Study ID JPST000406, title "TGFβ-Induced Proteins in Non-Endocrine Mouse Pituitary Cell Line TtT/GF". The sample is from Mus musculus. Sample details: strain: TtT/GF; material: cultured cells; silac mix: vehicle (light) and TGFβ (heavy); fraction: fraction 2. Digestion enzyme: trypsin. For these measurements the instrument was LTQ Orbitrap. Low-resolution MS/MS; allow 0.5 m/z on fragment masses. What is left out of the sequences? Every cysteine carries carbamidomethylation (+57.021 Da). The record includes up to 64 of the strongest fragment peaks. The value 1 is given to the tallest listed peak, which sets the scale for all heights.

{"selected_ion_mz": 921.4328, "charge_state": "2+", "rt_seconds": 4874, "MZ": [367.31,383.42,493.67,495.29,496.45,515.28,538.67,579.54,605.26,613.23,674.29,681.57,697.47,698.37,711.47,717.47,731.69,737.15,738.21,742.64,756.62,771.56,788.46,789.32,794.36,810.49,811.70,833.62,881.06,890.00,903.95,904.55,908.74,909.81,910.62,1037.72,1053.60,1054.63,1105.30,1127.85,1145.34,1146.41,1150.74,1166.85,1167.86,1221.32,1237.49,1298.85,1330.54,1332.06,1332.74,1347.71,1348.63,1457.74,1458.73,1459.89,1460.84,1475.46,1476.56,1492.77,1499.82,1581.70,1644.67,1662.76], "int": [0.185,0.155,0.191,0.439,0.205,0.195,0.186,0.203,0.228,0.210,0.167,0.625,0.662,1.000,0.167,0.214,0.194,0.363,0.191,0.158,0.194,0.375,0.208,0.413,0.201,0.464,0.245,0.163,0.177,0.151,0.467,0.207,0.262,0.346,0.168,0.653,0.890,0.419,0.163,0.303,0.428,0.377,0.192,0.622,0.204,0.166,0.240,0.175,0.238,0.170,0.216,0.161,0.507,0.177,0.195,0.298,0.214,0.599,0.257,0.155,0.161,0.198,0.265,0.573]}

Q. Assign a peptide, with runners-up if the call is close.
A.
1. MTDQEAIQDLW(ox)QWR(+6) - 98%

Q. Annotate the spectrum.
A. 1053.60 [y7] | 697.47 [y4] | 1166.85 [y8] | 1475.46 [b12] | 810.49 [y5] | 495.29 [y3] | 1145.34 [b10] | 1054.63 [y7 iso1] | 789.32 [b7] | 1146.41 [b10 iso1] | 1644.67 [b13-NH3] | 1476.56 [b12 iso1] | 1237.49 [y9] | 1330.54 [b11-NH3] | 605.26 [b5] | 1167.86 [y8 iso1] | 1458.73 [b12-NH3] | 367.31 [y2] | 1457.74 [b12-H2O] | 1347.71 [b11]

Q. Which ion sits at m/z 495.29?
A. m/z 495.29 represents y3, namely the last 3 residues (QWR), charge 1+.

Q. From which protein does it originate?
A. Nucleophosmin (Npm1, Q61937), residues 276 to 289.

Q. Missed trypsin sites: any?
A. No.

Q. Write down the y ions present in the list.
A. y2, y3, y4, y5, y7, y8 and y9.